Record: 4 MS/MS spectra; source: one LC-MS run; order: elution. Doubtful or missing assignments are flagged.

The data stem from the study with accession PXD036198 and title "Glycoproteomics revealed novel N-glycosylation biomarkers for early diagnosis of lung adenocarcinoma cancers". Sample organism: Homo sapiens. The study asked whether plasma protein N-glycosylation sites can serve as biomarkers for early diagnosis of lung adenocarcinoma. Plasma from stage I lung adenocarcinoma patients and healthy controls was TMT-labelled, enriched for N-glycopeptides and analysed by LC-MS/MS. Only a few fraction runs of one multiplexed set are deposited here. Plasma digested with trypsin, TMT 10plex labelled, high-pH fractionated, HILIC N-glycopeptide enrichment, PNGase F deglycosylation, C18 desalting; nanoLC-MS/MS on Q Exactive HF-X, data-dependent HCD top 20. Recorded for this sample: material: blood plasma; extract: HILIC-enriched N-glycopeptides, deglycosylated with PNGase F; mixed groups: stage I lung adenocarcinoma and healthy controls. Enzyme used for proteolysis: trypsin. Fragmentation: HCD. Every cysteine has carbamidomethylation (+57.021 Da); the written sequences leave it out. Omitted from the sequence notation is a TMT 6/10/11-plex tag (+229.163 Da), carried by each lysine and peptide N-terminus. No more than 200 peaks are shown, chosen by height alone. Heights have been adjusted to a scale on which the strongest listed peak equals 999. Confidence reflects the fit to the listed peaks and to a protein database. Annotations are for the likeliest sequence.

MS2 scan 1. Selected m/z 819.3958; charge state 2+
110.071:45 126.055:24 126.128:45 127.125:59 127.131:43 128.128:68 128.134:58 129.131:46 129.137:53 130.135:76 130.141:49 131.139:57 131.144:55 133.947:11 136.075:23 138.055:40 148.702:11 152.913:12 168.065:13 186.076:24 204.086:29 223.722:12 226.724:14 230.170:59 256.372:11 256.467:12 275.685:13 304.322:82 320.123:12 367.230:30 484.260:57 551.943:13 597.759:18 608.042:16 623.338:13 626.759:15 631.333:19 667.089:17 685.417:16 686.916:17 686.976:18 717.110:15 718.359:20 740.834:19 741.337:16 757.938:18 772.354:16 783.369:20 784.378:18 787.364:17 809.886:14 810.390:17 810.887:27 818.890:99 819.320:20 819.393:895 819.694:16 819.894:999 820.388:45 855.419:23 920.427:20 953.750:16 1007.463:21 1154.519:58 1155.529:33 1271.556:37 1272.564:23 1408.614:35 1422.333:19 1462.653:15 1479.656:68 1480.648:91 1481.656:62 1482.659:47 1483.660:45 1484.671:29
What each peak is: 623.338 (y3+), 783.369 (y4+), 920.427 (y5+), 1007.463 (y6+), 1154.519 (y7+), 367.230 (b1+), 809.886 (precursor-NH3++), 110.071 (immonium H), 230.170 (tag ion), 126.128 (tag reporter), 127.125 (tag reporter), 127.131 (tag reporter), 128.128 (tag reporter), 128.134 (tag reporter), 129.131 (tag reporter), 129.137 (tag reporter), 130.135 (tag reporter), 130.141 (tag reporter), 131.139 (tag reporter), 131.144 (tag reporter), 784.378 (y4+ iso1), 810.390 (precursor-NH3++ iso1), 810.887 (precursor-NH3++ iso2), 1155.529 (y7+ iso1)
Sequence: HN(+0.98)FSHCCSK picked at isotope +2 (strong, 85%); or anything else (very weak, 15%)
Matched intensity: 23%
Organism: Homo sapiens
Order taken from the database: C7-K9

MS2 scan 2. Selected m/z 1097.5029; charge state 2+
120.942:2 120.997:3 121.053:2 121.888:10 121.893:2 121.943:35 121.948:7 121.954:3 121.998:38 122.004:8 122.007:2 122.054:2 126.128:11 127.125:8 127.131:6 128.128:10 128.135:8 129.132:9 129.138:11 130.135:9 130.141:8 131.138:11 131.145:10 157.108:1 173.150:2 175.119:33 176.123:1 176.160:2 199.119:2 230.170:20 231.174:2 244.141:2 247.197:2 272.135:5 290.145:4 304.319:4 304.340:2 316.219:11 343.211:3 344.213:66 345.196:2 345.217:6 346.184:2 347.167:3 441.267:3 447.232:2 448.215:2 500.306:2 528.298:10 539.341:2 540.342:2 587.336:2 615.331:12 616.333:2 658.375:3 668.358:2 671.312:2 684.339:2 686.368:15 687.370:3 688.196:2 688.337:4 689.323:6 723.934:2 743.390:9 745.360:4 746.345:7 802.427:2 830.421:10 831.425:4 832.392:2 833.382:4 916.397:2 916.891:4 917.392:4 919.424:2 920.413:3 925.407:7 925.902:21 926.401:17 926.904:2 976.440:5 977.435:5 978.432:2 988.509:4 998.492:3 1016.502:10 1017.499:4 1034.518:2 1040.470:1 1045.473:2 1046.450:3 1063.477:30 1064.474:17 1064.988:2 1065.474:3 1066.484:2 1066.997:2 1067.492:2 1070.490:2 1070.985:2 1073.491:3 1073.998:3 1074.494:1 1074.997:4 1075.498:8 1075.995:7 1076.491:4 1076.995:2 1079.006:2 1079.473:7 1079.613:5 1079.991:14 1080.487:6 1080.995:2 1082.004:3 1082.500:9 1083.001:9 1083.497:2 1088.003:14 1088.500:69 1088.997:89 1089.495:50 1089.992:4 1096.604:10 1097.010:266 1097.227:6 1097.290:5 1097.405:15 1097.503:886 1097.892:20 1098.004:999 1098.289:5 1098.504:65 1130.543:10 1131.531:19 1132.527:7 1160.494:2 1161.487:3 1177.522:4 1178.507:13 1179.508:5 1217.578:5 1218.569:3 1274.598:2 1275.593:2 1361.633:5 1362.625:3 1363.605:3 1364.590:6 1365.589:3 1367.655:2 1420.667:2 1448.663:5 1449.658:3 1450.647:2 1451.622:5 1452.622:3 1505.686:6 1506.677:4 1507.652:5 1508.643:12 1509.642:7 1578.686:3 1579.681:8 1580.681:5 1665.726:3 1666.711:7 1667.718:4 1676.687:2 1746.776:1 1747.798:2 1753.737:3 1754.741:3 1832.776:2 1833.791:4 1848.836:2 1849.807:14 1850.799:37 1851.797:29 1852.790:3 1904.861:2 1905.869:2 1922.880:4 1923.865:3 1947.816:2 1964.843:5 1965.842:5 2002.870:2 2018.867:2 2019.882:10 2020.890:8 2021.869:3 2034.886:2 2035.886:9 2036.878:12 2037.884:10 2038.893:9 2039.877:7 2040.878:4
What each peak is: 175.119 (y1+), 290.145 (y2+), 347.167 (y3+), 448.215 (y4+), 689.323 (y7+), 746.345 (y8+), 833.382 (y9+), 920.413 (y10+), 977.435 (y11+), 1178.507 (y13+), 1364.590 (y14+), 1451.622 (y15+), 1508.643 (y16+), 1579.681 (y17+), 1666.711 (y18+), 1753.737 (y19+), 1850.799 (y20+), 925.902 (y20++), 344.213 (b1+), 441.267 (b2+), 528.298 (b3+), 615.331 (b4+), 686.368 (b5+), 743.390 (b6+), 830.421 (b7+), 1016.502 (b8+), 1130.543 (b9+), 1217.578 (b10+), 1274.598 (b11+), 1361.633 (b12+), 1448.663 (b13+), 1505.686 (b14+), 1746.776 (b17+), 1904.861 (b19+), 2019.882 (b20+), 157.108 (y1-H2O+), 272.135 (y2-H2O+), 671.312 (y7-H2O+), 1046.450 (y12-H2O+), 1160.494 (y13-H2O+), 1161.487 (y13-NH3+), 1832.776 (y20-H2O+), 916.891 (y20-H2O++), 668.358 (b5-H2O+), 998.492 (b8-H2O+), 2002.870 (b20-NH3+), 316.219 (a1+), 500.306 (a3+), 587.336 (a4+), 658.375 (a5+), 802.427 (a7+), 988.509 (a8+), 1420.667 (a13+), 1088.500 (precursor-H2O++), 1097.503 (precursor++), 230.170 (tag ion), 126.128 (tag reporter), 127.125 (tag reporter), 127.131 (tag reporter), 128.128 (tag reporter), 128.135 (tag reporter), 129.132 (tag reporter), 129.138 (tag reporter), 130.135 (tag reporter), 130.141 (tag reporter), 131.138 (tag reporter), 131.145 (tag reporter), 176.123 (y1+ iso1), 231.174 (tag ion iso1), 345.217 (b1+ iso1), 616.333 (b4+ iso1), 687.370 (b5+ iso1), 831.425 (b7+ iso1), 917.392 (y20-H2O++ iso1), 926.401 (y20++ iso1), 926.904 (y20++ iso2), 978.432 (y11+ iso1), 1017.499 (b8+ iso1), 1088.997 (precursor-H2O++ iso1), 1089.495 (precursor-H2O++ iso2), 1089.992 (precursor-H2O++ iso3), 1098.004 (precursor++ iso1), 1098.504 (precursor++ iso2), 1179.508 (y13+ iso1), 1275.593 (b11+ iso1), 1362.625 (b12+ iso1), 1365.589 (y14+ iso1), 1449.658 (b13+ iso1), 1452.622 (y15+ iso1), 1506.677 (b14+ iso1), 1509.642 (y16+ iso1), 1580.681 (y17+ iso1), 1667.718 (y18+ iso1), 1754.741 (y19+ iso1), 1833.791 (y20-H2O+ iso1), 1851.797 (y20+ iso1), 1852.790 (y20+ iso2), 1905.869 (b19+ iso1), 2020.890 (b20+ iso1)
Sequence: NPSSAGSWNSGSSGPGSTGN(+0.98)R (very strong, 99%)
Matched intensity: 78%
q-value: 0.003
Organism: Homo sapiens
Order taken from the database: P15-S17

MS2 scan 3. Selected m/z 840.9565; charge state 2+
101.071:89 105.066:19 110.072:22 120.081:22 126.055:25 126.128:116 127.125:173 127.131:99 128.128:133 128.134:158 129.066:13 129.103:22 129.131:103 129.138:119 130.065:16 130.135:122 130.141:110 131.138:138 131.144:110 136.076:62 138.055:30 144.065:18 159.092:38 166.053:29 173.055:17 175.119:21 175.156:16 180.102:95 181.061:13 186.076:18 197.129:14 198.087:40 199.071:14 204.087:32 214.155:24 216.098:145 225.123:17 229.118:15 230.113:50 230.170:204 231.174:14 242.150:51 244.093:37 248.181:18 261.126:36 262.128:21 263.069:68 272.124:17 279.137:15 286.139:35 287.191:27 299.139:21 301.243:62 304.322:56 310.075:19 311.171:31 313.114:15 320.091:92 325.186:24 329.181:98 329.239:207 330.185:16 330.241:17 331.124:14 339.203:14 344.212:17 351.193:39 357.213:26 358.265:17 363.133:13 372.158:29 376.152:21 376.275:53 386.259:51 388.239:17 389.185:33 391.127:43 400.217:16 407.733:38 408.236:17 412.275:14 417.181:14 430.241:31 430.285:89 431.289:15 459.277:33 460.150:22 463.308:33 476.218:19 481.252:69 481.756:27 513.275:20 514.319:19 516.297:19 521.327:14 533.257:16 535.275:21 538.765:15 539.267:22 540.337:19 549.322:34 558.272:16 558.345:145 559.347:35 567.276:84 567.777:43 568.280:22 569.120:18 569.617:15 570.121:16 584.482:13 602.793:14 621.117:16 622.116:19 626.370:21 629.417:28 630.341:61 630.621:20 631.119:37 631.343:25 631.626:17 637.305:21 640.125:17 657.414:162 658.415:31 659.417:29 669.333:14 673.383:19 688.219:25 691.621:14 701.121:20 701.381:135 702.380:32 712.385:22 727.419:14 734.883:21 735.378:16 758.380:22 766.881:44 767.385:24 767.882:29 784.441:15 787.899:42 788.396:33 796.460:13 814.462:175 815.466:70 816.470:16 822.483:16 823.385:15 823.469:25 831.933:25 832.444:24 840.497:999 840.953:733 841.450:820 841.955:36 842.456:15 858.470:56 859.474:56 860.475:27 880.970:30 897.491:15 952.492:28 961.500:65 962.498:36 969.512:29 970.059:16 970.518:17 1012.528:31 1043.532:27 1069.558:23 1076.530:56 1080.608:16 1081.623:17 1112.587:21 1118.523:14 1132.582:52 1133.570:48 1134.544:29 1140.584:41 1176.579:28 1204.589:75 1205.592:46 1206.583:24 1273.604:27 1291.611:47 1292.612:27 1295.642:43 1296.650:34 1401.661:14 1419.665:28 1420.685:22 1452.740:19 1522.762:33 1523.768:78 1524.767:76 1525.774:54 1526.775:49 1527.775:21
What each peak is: 376.275 (y1+), 463.308 (y2+), 626.370 (y3+), 727.419 (y4+), 784.441 (y5+), 969.512 (y7+), 1132.582 (y8+), 1295.642 (y9+), 287.191 (b1+), 386.259 (b2+), 549.322 (b3+), 712.385 (b4+), 952.492 (y7-NH3+), 358.265 (a2+), 521.327 (a3+), 840.953 (precursor++), 101.071 (immonium Q), 136.076 (immonium Y), 230.170 (tag ion), 126.128 (tag reporter), 127.125 (tag reporter), 127.131 (tag reporter), 128.128 (tag reporter), 128.134 (tag reporter), 129.131 (tag reporter), 129.138 (tag reporter), 130.135 (tag reporter), 130.141 (tag reporter), 131.138 (tag reporter), 131.144 (tag reporter), 231.174 (tag ion iso1), 841.450 (precursor++ iso1), 841.955 (precursor++ iso2), 842.456 (precursor++ iso3), 970.518 (y7+ iso1), 1296.650 (y9+ iso1)
Sequence: GVYYQGGTYSK (moderate, 80%); or anything else (very weak, 20%)

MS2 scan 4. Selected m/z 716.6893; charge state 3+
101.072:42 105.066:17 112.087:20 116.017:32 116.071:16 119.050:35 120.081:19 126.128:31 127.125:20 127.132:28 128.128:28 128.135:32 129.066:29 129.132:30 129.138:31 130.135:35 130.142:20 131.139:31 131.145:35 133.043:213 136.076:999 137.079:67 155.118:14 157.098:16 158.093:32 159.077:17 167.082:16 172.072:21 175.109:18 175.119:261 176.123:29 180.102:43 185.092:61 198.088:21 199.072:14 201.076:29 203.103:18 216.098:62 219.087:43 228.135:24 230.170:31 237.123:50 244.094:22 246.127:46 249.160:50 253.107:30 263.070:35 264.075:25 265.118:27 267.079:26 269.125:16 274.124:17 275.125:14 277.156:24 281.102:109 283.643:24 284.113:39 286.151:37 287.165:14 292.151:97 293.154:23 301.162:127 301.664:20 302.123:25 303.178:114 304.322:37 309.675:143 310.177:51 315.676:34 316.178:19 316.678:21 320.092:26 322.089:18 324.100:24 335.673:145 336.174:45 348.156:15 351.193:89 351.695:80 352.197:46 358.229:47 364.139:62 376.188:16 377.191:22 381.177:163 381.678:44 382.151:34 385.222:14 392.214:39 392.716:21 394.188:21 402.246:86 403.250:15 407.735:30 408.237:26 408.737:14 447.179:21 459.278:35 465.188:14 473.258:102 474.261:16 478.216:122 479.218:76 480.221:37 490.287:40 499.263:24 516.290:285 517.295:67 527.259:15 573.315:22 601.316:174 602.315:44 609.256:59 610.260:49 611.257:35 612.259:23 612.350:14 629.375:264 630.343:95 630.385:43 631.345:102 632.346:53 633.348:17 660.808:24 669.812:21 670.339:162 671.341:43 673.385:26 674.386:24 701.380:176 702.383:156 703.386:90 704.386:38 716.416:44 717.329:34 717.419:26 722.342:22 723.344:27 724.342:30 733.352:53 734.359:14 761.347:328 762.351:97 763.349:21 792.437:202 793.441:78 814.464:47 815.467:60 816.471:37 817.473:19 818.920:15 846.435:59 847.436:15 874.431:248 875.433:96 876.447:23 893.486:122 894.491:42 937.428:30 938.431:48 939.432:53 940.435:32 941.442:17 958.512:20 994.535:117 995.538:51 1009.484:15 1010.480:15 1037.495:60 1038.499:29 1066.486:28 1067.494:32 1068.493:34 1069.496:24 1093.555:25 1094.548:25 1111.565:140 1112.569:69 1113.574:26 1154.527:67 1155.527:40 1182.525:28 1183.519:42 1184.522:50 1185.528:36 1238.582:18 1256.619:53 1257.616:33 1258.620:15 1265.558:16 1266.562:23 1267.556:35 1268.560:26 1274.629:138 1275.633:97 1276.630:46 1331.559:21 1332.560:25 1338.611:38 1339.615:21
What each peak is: 175.119 (y1+), 303.178 (y2+), 402.246 (y3+), 516.290 (y4+), 629.375 (y5+), 792.437 (y6+), 893.486 (y7+), 994.535 (y8+), 358.229 (b1+), 473.258 (b2+), 601.316 (b3+), 761.347 (b4+), 874.431 (b5+), 1037.495 (b6+), 158.093 (y1-NH3+), 286.151 (y2-NH3+), 385.222 (y3-NH3+), 499.263 (y4-NH3+), 612.350 (y5-NH3+), 573.315 (a3+), 733.352 (a4+), 846.435 (a5+), 175.109 (int. TT-CO), 185.092 (int. TT-H2O), 203.103 (int. TT), 216.098 (int. DQ-CO), 228.135 (int. LN), 237.123 (int. TY-CO), 244.094 (int. DQ), 246.127 (int. CI-CO), 249.160 (int. IY-CO), 265.118 (int. TY), 274.124 (int. CI), 277.156 (int. IY), 101.072 (immonium Q), 112.087 (immonium R-NH3), 133.043 (immonium C(cam)), 136.076 (immonium Y), 230.170 (tag ion), 126.128 (tag reporter), 127.125 (tag reporter), 127.132 (tag reporter), 128.128 (tag reporter), 128.135 (tag reporter), 129.132 (tag reporter), 129.138 (tag reporter), 130.135 (tag reporter), 130.142 (tag reporter), 131.139 (tag reporter), 131.145 (tag reporter), 137.079 (immonium Y iso1), 176.123 (y1+ iso1), 403.250 (y3+ iso1), 474.261 (b2+ iso1), 517.295 (y4+ iso1), 602.315 (b3+ iso1), 734.359 (a4+ iso1), 762.351 (b4+ iso1), 763.349 (b4+ iso2), 793.441 (y6+ iso1), 847.436 (a5+ iso1), 875.433 (b5+ iso1), 894.491 (y7+ iso1), 995.538 (y8+ iso1), 1038.499 (b6+ iso1)
Sequence: QDQCIYN(+0.98)TTYLNVQR picked at isotope +2 (weak, 60%); or QDQCIYNTTYLNVQR picked at isotope +3 (very weak, 25%)
Deamidation and a 13C precursor both add about 1 Da.
Organism: Homo sapiens